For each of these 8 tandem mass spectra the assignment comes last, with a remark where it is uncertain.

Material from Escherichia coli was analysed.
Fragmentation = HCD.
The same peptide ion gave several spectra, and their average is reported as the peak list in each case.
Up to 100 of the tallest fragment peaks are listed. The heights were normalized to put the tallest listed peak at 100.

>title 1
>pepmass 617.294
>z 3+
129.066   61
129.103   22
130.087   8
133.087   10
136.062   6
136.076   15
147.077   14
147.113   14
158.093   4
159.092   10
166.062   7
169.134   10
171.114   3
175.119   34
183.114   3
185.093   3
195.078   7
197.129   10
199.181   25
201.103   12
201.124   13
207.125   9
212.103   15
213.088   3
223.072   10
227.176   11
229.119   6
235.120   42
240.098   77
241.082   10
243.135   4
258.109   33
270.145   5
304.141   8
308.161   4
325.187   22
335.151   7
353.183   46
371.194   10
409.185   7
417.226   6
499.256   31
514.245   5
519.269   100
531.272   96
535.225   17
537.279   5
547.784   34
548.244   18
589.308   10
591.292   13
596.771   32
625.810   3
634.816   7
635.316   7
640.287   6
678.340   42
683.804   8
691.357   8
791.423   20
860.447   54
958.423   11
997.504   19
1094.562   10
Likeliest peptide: EQLLSSPHS(+79.97)LFPVC(+57.02)R - almost certain
Fragment annotation:
| m/z | ion |
|---|---|
| 158.093 | y1-NH3 |
| 169.134 | int PV-CO |
| 175.119 | y1 |
| 183.114 | int LS-H2O |
| 185.093 | int SP |
| 197.129 | int PV |
| 199.181 | int LL-CO |
| 201.124 | int LS |
| 207.125 | int PH-CO |
| 227.176 | int LL |
| 235.120 | int PH |
| 240.098 | b2-H2O |
| 241.082 | b2-NH3 |
| 258.109 | b2 |
| 335.151 | y2 |
| 353.183 | b3-H2O |
| 371.194 | b3 |
| 409.185 | int SSPH |
| 499.256 | y8-H3PO4 2+ |
| 514.245 | y4-NH3 |
| 531.272 | y4 |
| 547.784 | y9-H3PO4 2+ |
| 548.244 | y8 2+ |
| 596.771 | y9 2+ |
| 634.816 | y11-H3PO4 2+ |
| 635.316 | y11-H3PO4 2+ isotope |
| 640.287 | y10 2+ |
| 678.340 | y5 |
| 683.804 | y11 2+ |
| 691.357 | y12-H3PO4 2+ |
| 791.423 | y6 |
| 860.447 | y7-H3PO4 |
| 958.423 | y7 |
| 997.504 | y8-H3PO4 |
| 1094.562 | y9-H3PO4 |

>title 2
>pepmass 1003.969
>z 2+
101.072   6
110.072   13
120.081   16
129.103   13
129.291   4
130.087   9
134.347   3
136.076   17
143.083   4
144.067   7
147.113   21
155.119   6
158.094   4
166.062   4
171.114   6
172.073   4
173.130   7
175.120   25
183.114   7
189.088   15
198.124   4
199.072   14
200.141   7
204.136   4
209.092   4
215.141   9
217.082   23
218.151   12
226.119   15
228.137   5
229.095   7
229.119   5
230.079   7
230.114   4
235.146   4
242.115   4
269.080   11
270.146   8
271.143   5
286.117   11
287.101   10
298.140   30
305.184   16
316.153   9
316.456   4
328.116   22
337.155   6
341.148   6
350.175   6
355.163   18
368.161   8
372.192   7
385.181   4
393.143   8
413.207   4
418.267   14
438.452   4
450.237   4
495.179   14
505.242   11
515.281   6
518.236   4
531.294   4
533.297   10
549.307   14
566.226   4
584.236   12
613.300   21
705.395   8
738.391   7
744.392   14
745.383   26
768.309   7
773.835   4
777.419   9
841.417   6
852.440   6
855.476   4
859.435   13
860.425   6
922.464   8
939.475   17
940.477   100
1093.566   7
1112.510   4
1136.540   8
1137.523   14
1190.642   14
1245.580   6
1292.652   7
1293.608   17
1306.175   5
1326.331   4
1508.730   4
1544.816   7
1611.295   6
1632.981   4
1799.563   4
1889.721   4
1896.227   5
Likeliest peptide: DTVGNNIGVYDN(+0.98)PNDLSAK - about even / DTVGNNIGVYDNPN(+0.98)DLSAK - about even
These differ only in where the modification sits.
Fragment annotation for the first candidate:
| m/z | ion |
|---|---|
| 129.103 | y1-H2O |
| 130.087 | y1-NH3 |
| 136.076 | imm Y |
| 147.113 | y1 |
| 189.088 | a2 |
| 199.072 | b2-H2O |
| 200.141 | y2-H2O |
| 217.082 | b2 |
| 218.151 | y2 |
| 271.143 | int VGN |
| 286.117 | int GNN |
| 298.140 | b3-H2O |
| 305.184 | y3 |
| 316.153 | b3 |
| 328.116 | int DN(+0.98)P |
| 355.163 | b4-H2O |
| 372.192 | int TVGN |
| 385.181 | int VGNN |
| 418.267 | y4 |
| 515.281 | y5-H2O |
| 533.297 | y5 |
| 584.236 | b6-NH3 |
| 744.392 | y7 |
| 841.417 | y8-H2O |
| 1137.523 | y10 |
| 1293.608 | y12 |

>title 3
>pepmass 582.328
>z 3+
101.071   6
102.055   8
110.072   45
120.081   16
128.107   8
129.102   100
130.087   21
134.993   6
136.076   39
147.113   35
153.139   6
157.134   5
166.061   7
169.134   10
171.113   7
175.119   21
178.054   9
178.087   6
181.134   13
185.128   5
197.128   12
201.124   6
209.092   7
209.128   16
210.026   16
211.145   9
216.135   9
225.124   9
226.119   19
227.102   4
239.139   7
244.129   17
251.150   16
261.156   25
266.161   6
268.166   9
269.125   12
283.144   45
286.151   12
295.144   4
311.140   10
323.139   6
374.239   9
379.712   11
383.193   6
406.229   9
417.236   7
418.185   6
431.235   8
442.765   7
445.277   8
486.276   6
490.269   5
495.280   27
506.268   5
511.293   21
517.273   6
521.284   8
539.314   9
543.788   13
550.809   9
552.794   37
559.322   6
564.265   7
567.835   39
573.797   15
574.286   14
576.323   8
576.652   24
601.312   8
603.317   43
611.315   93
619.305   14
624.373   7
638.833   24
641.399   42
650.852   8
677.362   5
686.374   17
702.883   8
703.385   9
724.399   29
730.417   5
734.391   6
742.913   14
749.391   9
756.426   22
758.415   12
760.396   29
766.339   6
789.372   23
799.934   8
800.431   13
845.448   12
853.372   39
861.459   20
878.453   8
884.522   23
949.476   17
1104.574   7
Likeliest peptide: ERPIDIHKDPVALNK - almost certain
Fragment annotation:
| m/z | ion |
|---|---|
| 102.055 | a1 |
| 110.072 | imm H |
| 129.102 | y1-H2O |
| 130.087 | y1-NH3 |
| 147.113 | y1 |
| 157.134 | int AL-CO |
| 169.134 | int PV-CO |
| 171.113 | int VA |
| 185.128 | int AL |
| 197.128 | int PV |
| 211.145 | int PI |
| 244.129 | y2-NH3 |
| 251.150 | int IH |
| 261.156 | y2 |
| 266.161 | int HK |
| 268.166 | int PVA |
| 269.125 | b2-NH3 |
| 286.151 | b2 |
| 374.239 | y3 |
| 383.193 | int DPVA |
| 431.235 | b7 2+ |
| 442.765 | y8 2+ |
| 445.277 | y4 |
| 486.276 | b8-H2O 2+ |
| 495.280 | b8 2+ |
| 511.293 | y9 2+ |
| 539.314 | y14 3+ |
| 543.788 | b9-H2O 2+ |
| 552.794 | b9 2+ |
| 559.322 | y10-NH3 2+ |
| 567.835 | y10 2+ |
| 576.323 | precursor-H2O 3+ |
| 576.652 | precursor-NH3 3+ |
| 611.315 | b5 |
| 624.373 | y6-NH3 |
| 641.399 | y6 |
| 650.852 | b11 2+ |
| 677.362 | b12-H2O 2+ |
| 686.374 | b12 2+ |
| 724.399 | b6 |
| 730.417 | y13 2+ |
| 742.913 | b13 2+ |
| 756.426 | y7 |
| 799.934 | b14 2+ |
| 800.431 | b14 2+ isotope |
| 861.459 | b7 |
| 884.522 | y8 |
| 1104.574 | b9 |

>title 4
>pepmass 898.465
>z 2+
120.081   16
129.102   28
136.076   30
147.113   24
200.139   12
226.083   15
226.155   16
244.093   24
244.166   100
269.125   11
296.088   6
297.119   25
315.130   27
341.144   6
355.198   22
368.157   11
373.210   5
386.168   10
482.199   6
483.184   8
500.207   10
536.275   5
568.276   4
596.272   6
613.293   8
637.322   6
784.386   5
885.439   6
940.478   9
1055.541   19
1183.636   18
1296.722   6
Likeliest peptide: ENAANIKGLTFTYEPK - almost certain
Fragment annotation:
| m/z | ion |
|---|---|
| 120.081 | imm F |
| 129.102 | y1-H2O |
| 136.076 | imm Y |
| 147.113 | y1 |
| 226.083 | b2-H2O |
| 226.155 | y2-H2O |
| 244.093 | b2 |
| 244.166 | y2 |
| 297.119 | b3-H2O |
| 315.130 | b3 |
| 355.198 | y3-H2O |
| 368.157 | b4-H2O |
| 373.210 | y3 |
| 386.168 | b4 |
| 482.199 | b5-H2O |
| 483.184 | b5-NH3 |
| 500.207 | b5 |
| 536.275 | y4 |
| 596.272 | b6-NH3 |
| 613.293 | b6 |
| 637.322 | y5 |
| 784.386 | y6 |
| 885.439 | y7 |
| 1055.541 | y9 |
| 1183.636 | y10 |
| 1296.722 | y11 |

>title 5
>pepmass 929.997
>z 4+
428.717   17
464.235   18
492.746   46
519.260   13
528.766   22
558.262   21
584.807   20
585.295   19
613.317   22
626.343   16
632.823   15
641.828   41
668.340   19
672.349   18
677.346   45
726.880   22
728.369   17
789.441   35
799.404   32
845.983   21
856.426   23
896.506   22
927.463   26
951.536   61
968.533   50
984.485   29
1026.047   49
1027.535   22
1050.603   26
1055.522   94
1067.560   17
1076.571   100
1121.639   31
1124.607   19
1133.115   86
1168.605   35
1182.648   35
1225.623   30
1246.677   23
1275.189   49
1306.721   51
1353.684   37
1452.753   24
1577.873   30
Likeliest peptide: DRNTAIGAGAGALGGAVLTDGSTLGTLGGAAVGGVIGHQVGK - almost certain
Fragment annotation:
| m/z | ion |
|---|---|
| 428.717 | b9 2+ |
| 464.235 | b10 2+ |
| 492.746 | b11 2+ |
| 519.260 | b12-H2O 2+ |
| 558.262 | b5 |
| 584.807 | b13 2+ |
| 613.317 | b14 2+ |
| 632.823 | b15-H2O 2+ |
| 641.828 | b15 2+ |
| 668.340 | b16-H2O 2+ |
| 677.346 | b16 2+ |
| 726.880 | b17 2+ |
| 728.369 | b7 |
| 789.441 | y18 2+ |
| 799.404 | b8 |
| 845.983 | y19 2+ |
| 856.426 | b9 |
| 896.506 | y20 2+ |
| 927.463 | b10 |
| 951.536 | y10 |
| 968.533 | y22 2+ |
| 984.485 | b11 |
| 1026.047 | y23 2+ |
| 1027.535 | a12 |
| 1050.603 | y11 |
| 1055.522 | b12 |
| 1067.560 | y24-H2O 2+ |
| 1076.571 | y24 2+ |
| 1121.639 | y12 |
| 1124.607 | y25-NH3 2+ |
| 1133.115 | y25 2+ |
| 1168.605 | b13 |
| 1182.648 | y26 2+ |
| 1225.623 | b14 |
| 1246.677 | y28 2+ |
| 1275.189 | y29 2+ |
| 1306.721 | y15 |
| 1353.684 | b16 |
| 1452.753 | b17 |
| 1577.873 | y18 |

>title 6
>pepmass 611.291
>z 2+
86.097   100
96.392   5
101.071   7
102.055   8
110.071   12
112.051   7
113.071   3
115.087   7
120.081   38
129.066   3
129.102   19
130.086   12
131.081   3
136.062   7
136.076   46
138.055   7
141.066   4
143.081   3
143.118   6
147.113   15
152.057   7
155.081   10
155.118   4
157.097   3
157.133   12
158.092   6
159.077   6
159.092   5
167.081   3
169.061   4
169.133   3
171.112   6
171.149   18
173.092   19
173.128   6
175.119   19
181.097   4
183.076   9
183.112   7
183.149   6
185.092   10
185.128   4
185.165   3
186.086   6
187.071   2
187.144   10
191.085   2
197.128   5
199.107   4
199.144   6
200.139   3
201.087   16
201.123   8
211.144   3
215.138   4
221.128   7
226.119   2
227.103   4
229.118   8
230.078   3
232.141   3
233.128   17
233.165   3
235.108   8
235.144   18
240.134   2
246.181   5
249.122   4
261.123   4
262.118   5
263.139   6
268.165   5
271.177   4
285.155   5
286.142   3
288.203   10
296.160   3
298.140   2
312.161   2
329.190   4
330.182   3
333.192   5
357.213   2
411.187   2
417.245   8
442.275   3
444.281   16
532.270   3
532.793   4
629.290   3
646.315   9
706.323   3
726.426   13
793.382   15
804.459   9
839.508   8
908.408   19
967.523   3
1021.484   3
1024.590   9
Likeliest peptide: EAIDFNDELR - almost certain
Fragment annotation:
| m/z | ion |
|---|---|
| 86.097 | imm L/I |
| 102.055 | a1 |
| 120.081 | imm F |
| 158.092 | y1-NH3 |
| 173.092 | a2 |
| 175.119 | y1 |
| 183.076 | b2-H2O |
| 201.087 | b2 |
| 271.177 | y2-NH3 |
| 288.203 | y2 |
| 296.160 | b3-H2O |
| 411.187 | b4-H2O |
| 417.245 | y3 |
| 532.270 | y4 |
| 629.290 | y5-NH3 |
| 646.315 | y5 |
| 793.382 | y6 |
| 908.408 | y7 |
| 1021.484 | y8 |

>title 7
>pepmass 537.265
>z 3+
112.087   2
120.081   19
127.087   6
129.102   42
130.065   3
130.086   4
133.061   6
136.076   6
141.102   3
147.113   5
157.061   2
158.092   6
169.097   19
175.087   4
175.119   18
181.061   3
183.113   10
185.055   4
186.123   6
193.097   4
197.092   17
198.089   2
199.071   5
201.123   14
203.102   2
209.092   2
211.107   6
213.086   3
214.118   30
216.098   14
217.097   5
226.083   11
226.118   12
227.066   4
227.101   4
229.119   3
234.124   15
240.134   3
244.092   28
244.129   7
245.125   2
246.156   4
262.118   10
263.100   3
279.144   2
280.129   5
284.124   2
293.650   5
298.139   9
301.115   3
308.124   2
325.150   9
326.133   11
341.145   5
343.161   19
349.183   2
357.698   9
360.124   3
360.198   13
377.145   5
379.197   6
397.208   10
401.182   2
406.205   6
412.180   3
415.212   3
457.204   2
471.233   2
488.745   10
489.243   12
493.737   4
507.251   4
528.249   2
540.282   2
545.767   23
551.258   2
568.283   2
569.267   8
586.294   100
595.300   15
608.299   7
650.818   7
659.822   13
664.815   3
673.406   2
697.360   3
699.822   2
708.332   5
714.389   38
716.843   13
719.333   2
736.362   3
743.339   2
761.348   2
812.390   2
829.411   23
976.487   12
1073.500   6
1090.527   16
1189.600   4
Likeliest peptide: EKYGPDAIQTTGSSR - almost certain
Fragment annotation:
| m/z | ion |
|---|---|
| 112.087 | imm R-NH3 |
| 136.076 | imm Y |
| 158.092 | y1-NH3 |
| 175.119 | y1 |
| 211.107 | b3 2+ |
| 240.134 | b2-H2O |
| 245.125 | y2-NH3 |
| 279.144 | b5-H2O 2+ |
| 284.124 | int PDA |
| 341.145 | int GPDA |
| 349.183 | y3 |
| 397.208 | int PDAI |
| 406.205 | y4 |
| 489.243 | y5-H2O |
| 507.251 | y5 |
| 586.294 | y12-H2O 2+ |
| 595.300 | y12 2+ |
| 608.299 | y6 |
| 719.333 | y7-NH3 |
| 736.362 | y7 |
| 743.339 | b7-H2O |
| 761.348 | b7 |
| 1189.600 | y12 |

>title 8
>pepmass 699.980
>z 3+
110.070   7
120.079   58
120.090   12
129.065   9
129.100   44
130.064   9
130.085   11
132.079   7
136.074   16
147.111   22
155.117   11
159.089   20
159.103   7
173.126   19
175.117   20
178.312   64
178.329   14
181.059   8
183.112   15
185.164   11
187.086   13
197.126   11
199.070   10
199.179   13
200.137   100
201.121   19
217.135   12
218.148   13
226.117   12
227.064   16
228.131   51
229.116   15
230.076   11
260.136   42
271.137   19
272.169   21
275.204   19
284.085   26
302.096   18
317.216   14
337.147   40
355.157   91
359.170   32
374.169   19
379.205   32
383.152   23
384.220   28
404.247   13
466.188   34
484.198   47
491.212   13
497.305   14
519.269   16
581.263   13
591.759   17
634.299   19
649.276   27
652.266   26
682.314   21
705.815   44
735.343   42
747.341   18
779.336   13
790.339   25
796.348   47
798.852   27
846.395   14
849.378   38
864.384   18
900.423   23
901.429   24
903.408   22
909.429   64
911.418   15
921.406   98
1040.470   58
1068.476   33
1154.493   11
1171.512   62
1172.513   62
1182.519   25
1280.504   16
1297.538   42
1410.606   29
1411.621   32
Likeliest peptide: EN(+0.98)GVTWLDNFGETDDEKK - almost certain
Fragment annotation:
| m/z | ion |
|---|---|
| 120.079 | imm F |
| 129.100 | y1-H2O |
| 130.085 | y1-NH3 |
| 147.111 | y1 |
| 159.089 | imm W |
| 227.064 | b2-H2O |
| 260.136 | y4 2+ |
| 275.204 | y2 |
| 284.085 | b3-H2O |
| 302.096 | b3 |
| 359.170 | y6-H2O 2+ |
| 383.152 | b4-H2O |
| 404.247 | y3 |
| 484.198 | b5-H2O |
| 519.269 | y4 |
| 591.759 | y10 2+ |
| 634.299 | y5 |
| 649.276 | y11 2+ |
| 705.815 | y12 2+ |
| 735.343 | y6 |
| 790.339 | y13-NH3 2+ |
| 798.852 | y13 2+ |
| 849.378 | y14 2+ |
| 864.384 | y7 |
| 903.408 | y8-H2O |
| 921.406 | y8 |
| 1068.476 | y9 |
| 1182.519 | y10 |
| 1280.504 | y11-NH3 |
| 1297.538 | y11 |
| 1410.606 | y12 |
| 1411.621 | y12 isotope |